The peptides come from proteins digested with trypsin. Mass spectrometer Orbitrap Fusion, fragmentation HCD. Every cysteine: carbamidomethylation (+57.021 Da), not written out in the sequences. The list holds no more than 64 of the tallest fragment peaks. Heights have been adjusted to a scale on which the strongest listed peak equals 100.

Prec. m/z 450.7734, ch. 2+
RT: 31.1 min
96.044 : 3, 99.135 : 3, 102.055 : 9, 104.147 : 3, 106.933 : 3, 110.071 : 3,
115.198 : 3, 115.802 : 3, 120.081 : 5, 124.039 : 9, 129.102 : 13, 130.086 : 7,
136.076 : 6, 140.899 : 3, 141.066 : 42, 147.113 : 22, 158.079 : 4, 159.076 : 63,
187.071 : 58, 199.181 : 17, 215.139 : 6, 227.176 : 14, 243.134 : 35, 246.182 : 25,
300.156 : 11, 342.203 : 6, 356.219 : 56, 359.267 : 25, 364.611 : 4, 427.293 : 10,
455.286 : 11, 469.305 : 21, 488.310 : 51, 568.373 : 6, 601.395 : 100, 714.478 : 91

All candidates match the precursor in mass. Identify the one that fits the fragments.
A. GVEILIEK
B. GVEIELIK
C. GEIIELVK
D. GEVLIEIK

C, sequence GEIIELVK. Matched b and y ion counts: 1 for A, 1 for B, 8 for C and 3 for D.

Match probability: 99%
Peak annotations:
147.113  y1
246.182  y2
359.267  y3
488.310  y4
601.395  y5
714.478  y6
187.071  b2
300.156  b3
129.102  y1-H2O
130.086  y1-NH3
159.076  a2
199.181  int. II-CO
215.139  int. EI-CO
227.176  int. II
243.134  int. EI
342.203  int. ELV
356.219  int. EII
455.286  int. IELV
469.305  int. IIEL
102.055  E immonium